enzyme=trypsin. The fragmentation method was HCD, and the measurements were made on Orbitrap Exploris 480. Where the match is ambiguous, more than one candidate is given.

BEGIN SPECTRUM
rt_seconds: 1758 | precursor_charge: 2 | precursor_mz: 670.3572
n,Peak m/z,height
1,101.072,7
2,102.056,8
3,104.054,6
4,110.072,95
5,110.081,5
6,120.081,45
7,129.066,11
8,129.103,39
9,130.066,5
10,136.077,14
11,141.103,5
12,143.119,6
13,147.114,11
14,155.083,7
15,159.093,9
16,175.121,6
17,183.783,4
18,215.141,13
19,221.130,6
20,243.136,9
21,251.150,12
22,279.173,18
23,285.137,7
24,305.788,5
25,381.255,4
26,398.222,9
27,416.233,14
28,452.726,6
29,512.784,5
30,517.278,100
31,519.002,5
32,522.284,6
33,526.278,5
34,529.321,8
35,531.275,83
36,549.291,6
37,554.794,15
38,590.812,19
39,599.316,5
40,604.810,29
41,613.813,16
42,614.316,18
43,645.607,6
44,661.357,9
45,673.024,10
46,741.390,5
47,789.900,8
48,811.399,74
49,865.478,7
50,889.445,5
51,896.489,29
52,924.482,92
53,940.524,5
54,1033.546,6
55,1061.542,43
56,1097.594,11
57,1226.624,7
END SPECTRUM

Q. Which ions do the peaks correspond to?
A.
279.173,y2 +FL
416.233,y3 +H
529.321,y4 +L
741.390,y6 +PD
1097.594,y9 +EAR
549.291,y9++
1226.624,y10 +E
613.813,y10++
243.136,b2 +LE
599.316,b5 +EAR
811.399,b7 +PD
924.482,b8 +L
1061.542,b9 +H
531.275,b9++
604.810,b10++ +F
398.222,y3-H2O
215.141,a2
896.489,a8
1033.546,a9
661.357,precursor-H2O++
251.150,int. LH
285.137,int. HF
102.056,imm(E)
110.072,imm(H)
120.081,imm(F)
614.316,y10++ isotope

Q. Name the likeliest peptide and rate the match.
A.
1. LEEARPDLHFL: 0.99

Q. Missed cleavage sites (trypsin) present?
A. No.

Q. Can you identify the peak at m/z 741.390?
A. The identity of the m/z 741.390 peak is y6: the last 6 residues (PDLHFL), charge 1+.